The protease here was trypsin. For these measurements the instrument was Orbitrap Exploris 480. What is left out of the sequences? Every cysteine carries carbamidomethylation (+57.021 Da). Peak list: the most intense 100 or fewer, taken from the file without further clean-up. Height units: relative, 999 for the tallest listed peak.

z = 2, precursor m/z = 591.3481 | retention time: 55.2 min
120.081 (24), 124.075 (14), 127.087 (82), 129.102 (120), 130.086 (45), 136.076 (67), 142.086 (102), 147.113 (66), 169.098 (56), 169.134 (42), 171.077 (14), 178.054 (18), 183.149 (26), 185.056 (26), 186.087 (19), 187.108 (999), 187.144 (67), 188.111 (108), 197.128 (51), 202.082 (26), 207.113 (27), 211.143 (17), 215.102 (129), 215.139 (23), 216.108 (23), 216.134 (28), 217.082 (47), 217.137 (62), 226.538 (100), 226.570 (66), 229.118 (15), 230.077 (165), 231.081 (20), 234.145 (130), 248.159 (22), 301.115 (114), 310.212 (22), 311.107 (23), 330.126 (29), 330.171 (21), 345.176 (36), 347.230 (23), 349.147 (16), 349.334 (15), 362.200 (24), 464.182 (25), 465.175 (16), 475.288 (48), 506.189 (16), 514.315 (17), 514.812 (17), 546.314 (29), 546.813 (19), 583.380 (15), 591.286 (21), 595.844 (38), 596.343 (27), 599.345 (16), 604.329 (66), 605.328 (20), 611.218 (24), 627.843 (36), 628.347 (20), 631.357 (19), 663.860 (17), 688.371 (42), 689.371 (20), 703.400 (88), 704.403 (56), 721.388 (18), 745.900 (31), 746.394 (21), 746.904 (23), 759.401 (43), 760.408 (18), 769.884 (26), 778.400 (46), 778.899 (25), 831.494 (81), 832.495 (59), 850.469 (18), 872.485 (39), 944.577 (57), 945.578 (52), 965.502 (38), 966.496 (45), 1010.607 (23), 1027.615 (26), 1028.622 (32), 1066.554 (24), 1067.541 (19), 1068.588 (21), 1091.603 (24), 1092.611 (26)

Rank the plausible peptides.
* IPVIAAGGIADGK (firm, 98%)

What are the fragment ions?
- y1-H2O+, 129.10
- y1-NH3+, 130.09
- y1+, 147.11
- a2+, 183.15
- internal AGG, 186.09
- y2-NH3+, 187.11
- y2-NH3+ isotope, 188.11
- b2+, 211.14
- b3+, 310.21
- y8+, 688.37
- y8+ isotope, 689.37
- y9+, 759.40
- y9+ isotope, 760.41
- y10+, 872.49
Likely co-fragmented peptide: DVDNAYM[+15.9949]IKVELQSK [z=3] - b2+ 215.10, y2+ 234.15, y4+ 475.29, y5+ 604.33, y6+ 703.40, y7+ 831.49, y8+ 944.58